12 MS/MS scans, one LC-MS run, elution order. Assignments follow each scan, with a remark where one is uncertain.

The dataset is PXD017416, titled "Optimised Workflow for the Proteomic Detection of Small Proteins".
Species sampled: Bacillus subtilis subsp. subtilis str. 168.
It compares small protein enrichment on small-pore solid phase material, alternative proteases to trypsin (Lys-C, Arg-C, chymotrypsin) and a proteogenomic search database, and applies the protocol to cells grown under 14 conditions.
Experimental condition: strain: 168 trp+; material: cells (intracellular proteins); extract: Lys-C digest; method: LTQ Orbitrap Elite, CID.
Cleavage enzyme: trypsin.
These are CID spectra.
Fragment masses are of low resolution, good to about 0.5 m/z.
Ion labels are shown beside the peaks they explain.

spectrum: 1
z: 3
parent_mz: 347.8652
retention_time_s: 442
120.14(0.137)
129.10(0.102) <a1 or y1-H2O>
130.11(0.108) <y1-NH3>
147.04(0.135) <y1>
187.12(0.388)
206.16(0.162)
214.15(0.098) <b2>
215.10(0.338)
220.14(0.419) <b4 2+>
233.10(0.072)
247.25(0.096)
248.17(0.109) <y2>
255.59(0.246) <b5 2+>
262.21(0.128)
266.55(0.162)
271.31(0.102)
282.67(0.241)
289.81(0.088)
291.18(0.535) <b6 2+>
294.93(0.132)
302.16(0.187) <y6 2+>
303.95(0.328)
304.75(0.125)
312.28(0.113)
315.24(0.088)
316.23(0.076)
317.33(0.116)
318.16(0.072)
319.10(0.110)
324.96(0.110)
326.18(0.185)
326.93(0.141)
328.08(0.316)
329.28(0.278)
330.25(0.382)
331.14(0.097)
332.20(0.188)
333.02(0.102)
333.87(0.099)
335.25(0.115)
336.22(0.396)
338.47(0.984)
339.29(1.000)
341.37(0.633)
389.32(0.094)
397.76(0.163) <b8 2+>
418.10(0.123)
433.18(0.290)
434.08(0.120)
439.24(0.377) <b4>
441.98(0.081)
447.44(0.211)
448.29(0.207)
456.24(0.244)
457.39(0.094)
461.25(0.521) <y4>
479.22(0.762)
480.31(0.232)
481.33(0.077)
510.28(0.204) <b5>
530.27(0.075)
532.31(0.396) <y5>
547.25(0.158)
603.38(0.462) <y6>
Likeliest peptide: RGPQAANVTK
P(correct): 99%
Share of listed intensity explained: 27% | Bond coverage: 6 of 9 | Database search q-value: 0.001 | Species: Bacillus subtilis | Order not fixed by the main ion series: R1-G2, P3-Q4, N7-V8

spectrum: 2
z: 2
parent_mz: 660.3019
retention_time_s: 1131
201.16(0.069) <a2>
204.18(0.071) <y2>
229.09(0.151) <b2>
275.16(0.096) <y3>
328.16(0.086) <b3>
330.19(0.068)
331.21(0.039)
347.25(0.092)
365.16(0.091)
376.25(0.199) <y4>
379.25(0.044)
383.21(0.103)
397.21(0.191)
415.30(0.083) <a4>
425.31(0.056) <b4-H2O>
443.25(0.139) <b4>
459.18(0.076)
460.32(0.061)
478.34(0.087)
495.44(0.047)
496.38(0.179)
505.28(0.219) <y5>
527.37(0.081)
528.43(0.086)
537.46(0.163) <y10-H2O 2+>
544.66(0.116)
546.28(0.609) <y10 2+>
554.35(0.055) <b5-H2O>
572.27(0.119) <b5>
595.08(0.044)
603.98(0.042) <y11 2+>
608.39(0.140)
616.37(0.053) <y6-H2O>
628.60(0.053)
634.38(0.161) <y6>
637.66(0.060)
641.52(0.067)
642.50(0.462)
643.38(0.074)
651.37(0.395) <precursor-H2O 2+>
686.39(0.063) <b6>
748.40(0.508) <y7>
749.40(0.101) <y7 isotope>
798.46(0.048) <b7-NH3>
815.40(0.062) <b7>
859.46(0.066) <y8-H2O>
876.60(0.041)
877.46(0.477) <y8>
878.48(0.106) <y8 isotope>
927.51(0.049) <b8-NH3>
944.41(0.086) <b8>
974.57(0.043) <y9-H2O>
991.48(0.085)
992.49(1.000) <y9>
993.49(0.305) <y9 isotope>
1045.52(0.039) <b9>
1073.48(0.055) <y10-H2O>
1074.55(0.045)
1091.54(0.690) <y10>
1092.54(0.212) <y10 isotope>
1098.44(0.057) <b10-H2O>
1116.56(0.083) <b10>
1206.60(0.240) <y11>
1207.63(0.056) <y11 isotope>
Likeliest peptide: IDVDENQ[Deamidated]ETAGK
P(correct): 98%
Share of listed intensity explained: 75% | Bond coverage: 10 of 11 | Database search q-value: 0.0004 | Species: Bacillus subtilis | Order not fixed by the main ion series: G11-K12

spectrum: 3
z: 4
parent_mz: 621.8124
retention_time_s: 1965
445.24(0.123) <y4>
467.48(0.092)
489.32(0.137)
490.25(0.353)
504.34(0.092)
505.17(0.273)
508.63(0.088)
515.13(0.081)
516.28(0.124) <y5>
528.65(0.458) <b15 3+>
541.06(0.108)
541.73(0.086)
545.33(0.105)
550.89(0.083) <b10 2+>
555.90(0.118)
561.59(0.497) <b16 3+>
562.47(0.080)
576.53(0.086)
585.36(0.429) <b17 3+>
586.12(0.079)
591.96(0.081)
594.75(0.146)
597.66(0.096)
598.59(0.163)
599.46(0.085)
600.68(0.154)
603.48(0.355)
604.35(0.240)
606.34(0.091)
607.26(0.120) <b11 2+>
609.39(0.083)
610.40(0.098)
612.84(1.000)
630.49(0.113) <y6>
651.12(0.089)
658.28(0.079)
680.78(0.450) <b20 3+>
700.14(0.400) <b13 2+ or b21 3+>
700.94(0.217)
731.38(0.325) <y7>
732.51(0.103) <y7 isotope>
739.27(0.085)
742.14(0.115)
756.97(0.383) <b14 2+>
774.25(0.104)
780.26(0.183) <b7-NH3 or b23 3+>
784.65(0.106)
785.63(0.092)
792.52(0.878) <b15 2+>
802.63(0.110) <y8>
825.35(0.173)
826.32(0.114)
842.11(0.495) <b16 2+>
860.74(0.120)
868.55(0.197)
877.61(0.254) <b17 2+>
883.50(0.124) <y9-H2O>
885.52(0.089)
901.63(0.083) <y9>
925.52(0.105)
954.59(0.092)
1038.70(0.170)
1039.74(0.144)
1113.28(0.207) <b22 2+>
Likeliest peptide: HRSGETEDSTIADIAVATNAGQIK
P(correct): 99%
Share of listed intensity explained: 48% | Bond coverage: 10 of 23 | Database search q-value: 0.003 | Species: Bacillus subtilis | Order not fixed by the main ion series: H1-T10, A12-I14, G21-Q22, I23-K24

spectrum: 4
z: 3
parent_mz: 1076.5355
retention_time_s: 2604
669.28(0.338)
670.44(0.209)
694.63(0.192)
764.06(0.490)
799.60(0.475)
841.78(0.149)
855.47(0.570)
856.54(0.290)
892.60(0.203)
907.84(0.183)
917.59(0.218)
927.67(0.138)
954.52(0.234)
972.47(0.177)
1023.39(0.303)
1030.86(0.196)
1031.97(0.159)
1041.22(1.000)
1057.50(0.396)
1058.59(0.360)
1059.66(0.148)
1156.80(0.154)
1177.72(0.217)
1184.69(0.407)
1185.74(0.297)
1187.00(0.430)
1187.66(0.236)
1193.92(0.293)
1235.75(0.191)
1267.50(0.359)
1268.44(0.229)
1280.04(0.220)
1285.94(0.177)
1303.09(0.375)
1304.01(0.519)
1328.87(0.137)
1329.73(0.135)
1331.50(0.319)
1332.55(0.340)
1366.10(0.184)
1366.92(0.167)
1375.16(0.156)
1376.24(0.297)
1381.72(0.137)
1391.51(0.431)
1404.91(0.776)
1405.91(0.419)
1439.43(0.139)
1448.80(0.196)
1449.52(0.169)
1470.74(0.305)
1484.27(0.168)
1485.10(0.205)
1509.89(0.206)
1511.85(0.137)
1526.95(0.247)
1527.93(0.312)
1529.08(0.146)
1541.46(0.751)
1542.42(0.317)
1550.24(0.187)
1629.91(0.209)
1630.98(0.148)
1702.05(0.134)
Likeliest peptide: none found

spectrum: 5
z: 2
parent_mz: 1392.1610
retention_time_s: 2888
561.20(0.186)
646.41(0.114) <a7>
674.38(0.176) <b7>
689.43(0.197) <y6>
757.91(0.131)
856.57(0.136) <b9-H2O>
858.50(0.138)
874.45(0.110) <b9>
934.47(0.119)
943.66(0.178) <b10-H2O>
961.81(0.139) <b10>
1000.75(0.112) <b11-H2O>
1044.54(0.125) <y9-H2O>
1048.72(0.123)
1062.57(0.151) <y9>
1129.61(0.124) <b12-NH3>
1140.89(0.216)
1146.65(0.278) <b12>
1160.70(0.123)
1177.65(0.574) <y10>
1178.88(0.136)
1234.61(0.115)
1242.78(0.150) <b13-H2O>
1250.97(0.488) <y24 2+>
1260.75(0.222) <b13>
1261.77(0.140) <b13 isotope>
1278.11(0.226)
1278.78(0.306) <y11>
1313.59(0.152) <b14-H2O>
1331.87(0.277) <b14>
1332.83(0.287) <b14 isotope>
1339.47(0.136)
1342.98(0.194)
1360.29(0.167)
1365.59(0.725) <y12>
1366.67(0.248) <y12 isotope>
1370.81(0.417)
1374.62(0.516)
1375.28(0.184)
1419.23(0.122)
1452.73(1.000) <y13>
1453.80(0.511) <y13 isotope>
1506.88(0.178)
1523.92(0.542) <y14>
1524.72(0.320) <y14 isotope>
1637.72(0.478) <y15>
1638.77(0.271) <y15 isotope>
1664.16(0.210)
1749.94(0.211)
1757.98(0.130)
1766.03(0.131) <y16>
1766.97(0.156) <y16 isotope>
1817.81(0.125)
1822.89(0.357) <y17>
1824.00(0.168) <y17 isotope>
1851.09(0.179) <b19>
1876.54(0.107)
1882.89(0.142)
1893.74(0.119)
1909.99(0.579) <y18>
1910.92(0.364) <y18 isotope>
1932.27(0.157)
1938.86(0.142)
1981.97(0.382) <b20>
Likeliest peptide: ALVSGVFAESGQNASSTDEMLEDAVQK
P(correct): 99%
Share of listed intensity explained: 69% | Bond coverage: 15 of 26 | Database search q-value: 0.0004 | Species: Bacillus subtilis | Order not fixed by the main ion series: A1-V3, S4-F7, A8-E9, E22-K27

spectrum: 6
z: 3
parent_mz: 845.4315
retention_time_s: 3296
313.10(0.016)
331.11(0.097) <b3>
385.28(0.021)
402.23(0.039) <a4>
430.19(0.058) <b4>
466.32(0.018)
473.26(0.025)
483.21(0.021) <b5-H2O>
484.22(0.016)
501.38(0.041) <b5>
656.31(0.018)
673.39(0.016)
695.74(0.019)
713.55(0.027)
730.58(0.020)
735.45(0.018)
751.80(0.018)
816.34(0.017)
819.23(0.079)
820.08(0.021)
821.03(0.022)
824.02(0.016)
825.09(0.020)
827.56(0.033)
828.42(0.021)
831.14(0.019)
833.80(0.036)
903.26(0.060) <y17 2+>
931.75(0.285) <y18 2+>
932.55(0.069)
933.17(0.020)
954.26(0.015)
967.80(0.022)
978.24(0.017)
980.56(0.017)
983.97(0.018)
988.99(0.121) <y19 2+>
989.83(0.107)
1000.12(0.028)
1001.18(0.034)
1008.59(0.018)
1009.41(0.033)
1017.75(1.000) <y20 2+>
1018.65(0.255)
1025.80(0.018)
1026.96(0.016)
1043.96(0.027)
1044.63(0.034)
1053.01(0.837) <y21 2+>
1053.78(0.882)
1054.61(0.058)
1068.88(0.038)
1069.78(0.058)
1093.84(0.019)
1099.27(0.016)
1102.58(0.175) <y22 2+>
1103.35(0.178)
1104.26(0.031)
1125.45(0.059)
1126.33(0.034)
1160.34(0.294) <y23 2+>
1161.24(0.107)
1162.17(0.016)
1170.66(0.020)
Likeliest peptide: TNDVAGDGTTTATVLAQ[Deamidated]AMIREGLK
P(correct): 80%

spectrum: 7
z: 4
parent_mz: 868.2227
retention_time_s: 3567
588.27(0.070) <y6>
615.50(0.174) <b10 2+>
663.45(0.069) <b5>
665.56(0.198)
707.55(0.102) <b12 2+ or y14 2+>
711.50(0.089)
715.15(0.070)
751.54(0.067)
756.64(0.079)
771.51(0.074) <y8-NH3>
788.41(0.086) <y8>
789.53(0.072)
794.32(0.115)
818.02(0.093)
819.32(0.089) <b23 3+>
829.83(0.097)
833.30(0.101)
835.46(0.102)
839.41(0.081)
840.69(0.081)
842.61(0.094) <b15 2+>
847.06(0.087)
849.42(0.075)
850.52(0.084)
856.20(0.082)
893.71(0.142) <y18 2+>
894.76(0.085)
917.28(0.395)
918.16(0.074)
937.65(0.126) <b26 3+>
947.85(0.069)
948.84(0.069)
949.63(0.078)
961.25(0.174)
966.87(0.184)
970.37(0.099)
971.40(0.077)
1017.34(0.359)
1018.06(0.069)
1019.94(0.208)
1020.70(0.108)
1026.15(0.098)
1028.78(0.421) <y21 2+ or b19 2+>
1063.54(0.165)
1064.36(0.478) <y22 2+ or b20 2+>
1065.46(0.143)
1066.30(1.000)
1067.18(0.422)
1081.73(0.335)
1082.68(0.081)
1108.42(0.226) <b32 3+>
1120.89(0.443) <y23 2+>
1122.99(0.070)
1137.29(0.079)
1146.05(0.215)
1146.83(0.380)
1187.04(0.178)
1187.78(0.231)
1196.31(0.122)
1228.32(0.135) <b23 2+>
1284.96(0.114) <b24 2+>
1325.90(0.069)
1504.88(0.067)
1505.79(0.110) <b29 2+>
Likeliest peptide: IRETYPELNIIAGNVATAEATRALIEAGADVVK with an M+1 precursor
P(correct): 55%
Alternatives: IRETYPELNIIAGN[Deamidated]VATAEATRALIEAGADVVK [5%]
The 1 Da shift has two readings: isotope or deamidation.

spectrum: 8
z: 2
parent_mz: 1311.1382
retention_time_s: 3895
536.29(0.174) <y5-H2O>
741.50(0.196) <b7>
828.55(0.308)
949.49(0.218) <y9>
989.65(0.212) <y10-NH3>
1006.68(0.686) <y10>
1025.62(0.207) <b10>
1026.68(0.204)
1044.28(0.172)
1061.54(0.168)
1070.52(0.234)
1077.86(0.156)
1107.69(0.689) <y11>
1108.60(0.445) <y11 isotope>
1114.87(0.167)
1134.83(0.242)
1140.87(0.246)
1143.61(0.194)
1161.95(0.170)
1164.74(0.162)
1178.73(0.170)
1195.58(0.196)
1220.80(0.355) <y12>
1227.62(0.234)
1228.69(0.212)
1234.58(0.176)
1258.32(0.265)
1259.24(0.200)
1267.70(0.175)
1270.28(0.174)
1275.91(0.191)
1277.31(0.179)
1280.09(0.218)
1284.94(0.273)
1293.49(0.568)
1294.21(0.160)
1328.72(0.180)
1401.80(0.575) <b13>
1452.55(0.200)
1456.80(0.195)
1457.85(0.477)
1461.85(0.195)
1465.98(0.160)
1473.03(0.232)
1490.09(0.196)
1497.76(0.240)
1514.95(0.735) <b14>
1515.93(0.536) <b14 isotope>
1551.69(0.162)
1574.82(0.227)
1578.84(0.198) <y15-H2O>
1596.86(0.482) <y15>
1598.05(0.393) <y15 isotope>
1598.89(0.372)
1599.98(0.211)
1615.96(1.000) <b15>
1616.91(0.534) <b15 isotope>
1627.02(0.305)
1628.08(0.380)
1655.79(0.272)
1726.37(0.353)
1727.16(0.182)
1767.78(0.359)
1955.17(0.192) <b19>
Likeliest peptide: AVEQAELNGLNDFLTGPNAIAFSTE
P(correct): 90%
Share of listed intensity explained: 42% | Bond coverage: 7 of 24 | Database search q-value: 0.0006 | Species: Bacillus subtilis | Order not fixed by the main ion series: A1-L7, N8-L10, N11-F13, P17-A19, I20-E25

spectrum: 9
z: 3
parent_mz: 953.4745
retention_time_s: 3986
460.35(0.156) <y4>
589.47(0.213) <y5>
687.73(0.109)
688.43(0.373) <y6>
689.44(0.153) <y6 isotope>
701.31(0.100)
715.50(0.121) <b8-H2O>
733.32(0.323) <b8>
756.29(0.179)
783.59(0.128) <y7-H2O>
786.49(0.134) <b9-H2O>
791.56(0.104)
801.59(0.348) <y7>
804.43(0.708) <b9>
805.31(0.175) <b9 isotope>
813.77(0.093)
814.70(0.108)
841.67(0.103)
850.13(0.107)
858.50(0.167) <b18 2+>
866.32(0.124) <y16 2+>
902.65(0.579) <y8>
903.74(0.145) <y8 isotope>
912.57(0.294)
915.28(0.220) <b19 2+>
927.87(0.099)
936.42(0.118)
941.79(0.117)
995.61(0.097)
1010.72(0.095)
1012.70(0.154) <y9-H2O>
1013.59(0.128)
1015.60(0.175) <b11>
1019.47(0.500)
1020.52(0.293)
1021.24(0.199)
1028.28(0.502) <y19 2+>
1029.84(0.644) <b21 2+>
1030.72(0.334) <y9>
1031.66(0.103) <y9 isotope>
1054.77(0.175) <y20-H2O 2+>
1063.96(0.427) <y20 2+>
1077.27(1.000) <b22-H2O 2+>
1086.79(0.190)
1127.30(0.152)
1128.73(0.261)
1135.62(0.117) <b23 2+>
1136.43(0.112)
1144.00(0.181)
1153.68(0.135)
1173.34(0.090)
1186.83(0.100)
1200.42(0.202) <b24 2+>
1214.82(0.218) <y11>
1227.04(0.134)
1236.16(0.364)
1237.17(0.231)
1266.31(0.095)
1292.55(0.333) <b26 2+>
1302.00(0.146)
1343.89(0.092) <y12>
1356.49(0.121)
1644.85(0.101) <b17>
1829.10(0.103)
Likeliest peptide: AVGDEGGFAPNLGSNEEALQTIVEAIEK
P(correct): 90%
Share of listed intensity explained: 62% | Bond coverage: 14 of 27 | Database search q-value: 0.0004 | Species: Bacillus subtilis | Order not fixed by the main ion series: A1-F8, P10-N11, G13-E16, A25-I26, E27-K28

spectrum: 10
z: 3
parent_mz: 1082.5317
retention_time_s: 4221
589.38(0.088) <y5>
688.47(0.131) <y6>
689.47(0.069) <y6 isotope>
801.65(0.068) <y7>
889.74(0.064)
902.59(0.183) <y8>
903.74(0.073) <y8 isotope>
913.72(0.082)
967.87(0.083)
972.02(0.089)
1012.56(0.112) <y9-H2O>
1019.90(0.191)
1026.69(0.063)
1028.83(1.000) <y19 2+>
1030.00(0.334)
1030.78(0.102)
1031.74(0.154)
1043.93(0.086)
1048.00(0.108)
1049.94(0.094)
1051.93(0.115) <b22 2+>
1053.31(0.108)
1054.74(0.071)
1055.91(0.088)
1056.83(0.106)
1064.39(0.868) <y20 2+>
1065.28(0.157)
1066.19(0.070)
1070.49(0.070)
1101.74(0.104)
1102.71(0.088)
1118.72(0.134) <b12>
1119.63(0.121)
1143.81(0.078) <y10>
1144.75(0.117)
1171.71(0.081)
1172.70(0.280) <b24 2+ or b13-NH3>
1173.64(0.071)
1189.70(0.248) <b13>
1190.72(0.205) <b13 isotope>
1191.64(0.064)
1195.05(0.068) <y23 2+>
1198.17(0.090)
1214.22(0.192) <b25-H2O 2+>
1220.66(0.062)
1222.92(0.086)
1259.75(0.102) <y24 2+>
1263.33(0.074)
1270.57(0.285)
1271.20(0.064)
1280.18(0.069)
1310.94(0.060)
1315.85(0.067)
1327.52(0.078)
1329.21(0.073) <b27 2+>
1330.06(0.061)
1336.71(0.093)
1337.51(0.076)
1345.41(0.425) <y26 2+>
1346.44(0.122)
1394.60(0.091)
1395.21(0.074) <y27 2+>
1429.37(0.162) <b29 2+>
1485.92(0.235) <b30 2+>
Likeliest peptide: GLNTAVGDEGGFAPN[Deamidated]LGSN[Deamidated]EEALQTIVEAIEK
P(correct): 60%
Alternatives: GLNTAVGDEGGFAPNLGSN[Deamidated]EEALQ[Deamidated]TIVEAIEK [10%]; GLNTAVGDEGGFAPN[Deamidated]LGSNEEALQ[Deamidated]TIVEAIEK [5%]; GLN[Deamidated]TAVGDEGGFAPNLGSN[Deamidated]EEALQTIVEAIEK [5%]
The doubt is over which residue is modified.

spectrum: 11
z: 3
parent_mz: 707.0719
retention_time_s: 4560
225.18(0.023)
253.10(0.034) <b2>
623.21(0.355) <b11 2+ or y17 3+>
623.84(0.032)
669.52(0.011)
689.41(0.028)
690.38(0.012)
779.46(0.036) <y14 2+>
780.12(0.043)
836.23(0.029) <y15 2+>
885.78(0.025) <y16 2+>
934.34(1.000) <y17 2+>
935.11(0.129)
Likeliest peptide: [Delta:H(2)C(2)]-ILPVLPDDLIERATASLEK
P(correct): 35%

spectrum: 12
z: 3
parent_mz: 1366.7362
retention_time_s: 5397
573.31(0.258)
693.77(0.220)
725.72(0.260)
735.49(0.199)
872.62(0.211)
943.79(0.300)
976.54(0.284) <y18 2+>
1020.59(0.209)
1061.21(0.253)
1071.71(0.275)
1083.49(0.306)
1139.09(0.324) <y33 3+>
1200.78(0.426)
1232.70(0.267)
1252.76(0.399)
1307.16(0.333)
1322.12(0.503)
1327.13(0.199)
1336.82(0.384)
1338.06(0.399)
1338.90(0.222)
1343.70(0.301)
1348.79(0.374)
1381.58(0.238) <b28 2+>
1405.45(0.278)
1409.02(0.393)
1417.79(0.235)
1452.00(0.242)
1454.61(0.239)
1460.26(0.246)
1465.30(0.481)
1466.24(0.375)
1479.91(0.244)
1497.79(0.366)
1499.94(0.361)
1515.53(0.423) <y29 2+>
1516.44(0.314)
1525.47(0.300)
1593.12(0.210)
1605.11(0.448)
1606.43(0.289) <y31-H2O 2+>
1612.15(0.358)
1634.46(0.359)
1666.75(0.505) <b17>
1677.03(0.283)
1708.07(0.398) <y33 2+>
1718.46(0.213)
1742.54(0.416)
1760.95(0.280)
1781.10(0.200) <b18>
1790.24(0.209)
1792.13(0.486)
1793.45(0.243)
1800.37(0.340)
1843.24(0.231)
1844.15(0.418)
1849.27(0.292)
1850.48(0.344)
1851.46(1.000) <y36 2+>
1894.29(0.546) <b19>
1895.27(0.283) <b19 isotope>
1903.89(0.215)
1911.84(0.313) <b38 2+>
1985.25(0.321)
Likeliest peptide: ALIVTADANEAVALSARNIPGVTVVEAN[Deamidated]GIN[Deamidated]VLDVVNHEK
P(correct): 20%
Alternatives: ALIVTADANEAVALSARN[Deamidated]IPGVTVVEAN[Deamidated]GINVLDVVNHEK [10%]; ALIVTADAN[Deamidated]EAVALSARNIPGVTVVEAN[Deamidated]GINVLDVVNHEK [10%]; ALIVTADANEAVALSARNIPGVTVVEAN[Deamidated]GINVLDVVN[Deamidated]HEK [10%]
The doubt is over which residue is modified.